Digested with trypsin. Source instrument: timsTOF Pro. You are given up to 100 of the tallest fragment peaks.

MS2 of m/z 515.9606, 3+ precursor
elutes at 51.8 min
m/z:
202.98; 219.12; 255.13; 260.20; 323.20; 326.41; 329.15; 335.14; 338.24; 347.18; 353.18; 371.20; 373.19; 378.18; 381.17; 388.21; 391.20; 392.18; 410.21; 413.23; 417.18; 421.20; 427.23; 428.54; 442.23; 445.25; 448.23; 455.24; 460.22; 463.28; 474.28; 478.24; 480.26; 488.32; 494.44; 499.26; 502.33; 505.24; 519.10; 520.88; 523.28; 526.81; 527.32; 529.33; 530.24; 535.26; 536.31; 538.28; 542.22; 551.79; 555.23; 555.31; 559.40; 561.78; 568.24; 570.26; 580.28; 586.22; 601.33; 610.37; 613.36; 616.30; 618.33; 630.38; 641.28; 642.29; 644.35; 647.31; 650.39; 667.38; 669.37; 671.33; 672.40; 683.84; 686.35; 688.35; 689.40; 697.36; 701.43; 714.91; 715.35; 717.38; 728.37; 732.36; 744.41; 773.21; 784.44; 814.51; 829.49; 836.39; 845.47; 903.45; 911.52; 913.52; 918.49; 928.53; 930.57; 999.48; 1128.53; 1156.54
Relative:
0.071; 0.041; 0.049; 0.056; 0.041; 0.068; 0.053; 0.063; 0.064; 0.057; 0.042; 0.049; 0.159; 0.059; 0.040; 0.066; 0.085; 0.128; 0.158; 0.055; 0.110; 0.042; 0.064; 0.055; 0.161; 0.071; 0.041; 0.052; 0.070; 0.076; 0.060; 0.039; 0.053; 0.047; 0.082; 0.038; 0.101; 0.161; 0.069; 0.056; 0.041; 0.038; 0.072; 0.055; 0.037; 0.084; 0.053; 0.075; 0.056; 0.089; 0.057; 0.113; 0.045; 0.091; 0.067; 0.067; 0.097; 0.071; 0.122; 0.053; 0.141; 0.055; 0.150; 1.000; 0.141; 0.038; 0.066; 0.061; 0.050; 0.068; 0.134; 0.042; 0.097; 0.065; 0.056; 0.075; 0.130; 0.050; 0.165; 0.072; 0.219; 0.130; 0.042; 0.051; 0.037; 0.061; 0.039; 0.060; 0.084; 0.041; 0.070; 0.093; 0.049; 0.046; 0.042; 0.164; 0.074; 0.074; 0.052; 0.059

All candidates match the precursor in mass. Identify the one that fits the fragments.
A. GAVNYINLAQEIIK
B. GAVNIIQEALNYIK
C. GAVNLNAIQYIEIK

A, that is, GAVNYINLAQEIIK.

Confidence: 0.99
Peak identities: 260.20 is y2 | 391.20 is int NYI | 427.23 is int NLAQ | 502.33 is y4 | 505.24 is b5 | 613.36 is y5-NH3 | 618.33 is b6 | 630.38 is y5 | 701.43 is y6 | 715.35 is b7-NH3 | 732.36 is b7 | 814.51 is y7 | 845.47 is b8 | 911.52 is y8-NH3 | 928.53 is y8 | 1156.54 is b11-NH3